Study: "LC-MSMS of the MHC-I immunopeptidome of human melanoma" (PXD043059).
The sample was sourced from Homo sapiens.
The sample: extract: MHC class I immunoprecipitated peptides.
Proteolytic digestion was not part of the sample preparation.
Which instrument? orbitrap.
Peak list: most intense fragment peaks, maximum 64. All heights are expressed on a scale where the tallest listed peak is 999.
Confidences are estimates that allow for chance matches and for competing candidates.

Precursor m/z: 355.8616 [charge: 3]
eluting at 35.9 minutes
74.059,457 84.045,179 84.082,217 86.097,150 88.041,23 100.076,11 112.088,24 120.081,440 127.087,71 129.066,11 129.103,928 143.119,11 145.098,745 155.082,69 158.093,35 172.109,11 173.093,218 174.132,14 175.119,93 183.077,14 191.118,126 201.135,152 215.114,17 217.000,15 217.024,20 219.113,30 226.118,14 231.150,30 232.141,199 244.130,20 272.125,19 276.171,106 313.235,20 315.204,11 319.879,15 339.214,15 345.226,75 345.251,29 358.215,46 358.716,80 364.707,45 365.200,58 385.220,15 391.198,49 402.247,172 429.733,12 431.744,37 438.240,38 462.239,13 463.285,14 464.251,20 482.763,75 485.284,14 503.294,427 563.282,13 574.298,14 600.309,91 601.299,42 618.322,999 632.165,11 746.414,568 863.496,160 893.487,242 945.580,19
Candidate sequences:
#1 TAFKDTGLGR (0.99)
Modifications: none
Precursor error: +1.4 ppm
Explained intensity: 75%
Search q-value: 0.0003
Protein match: Formin-1 (FMN1, Q68DA7)
Organism: Homo sapiens
Precursor neutral mass: 1064.563 Da
Order taken from the database: none
Ion assignments:
  74.06 a1
  84.08 imm. K-17
  86.10 imm. L/I
  88.04 imm. D
  112.09 imm. R-17
  120.08 imm. F
  145.10 a2
  155.08 b2-18
  158.09 y1-17
  173.09 b2
  175.12 y1
  191.12 int. AF-28
  215.11 y2-17
  219.11 int. AF
  232.14 y2
  244.13 int. KD
  276.17 int. FK
  345.23 y3
  364.71 y7-18^2
  365.20 y7-17^2
  385.22 y4-17
  391.20 int. FKD
  402.25 y4
  438.24 y8-18^2
  462.24 int. AFKD
  482.76 y9^2
  485.28 y5-18
  503.29 y5
  563.28 b5
  600.31 y6-18
  601.30 y6-17
  618.32 y6
  746.41 y7
  893.49 y8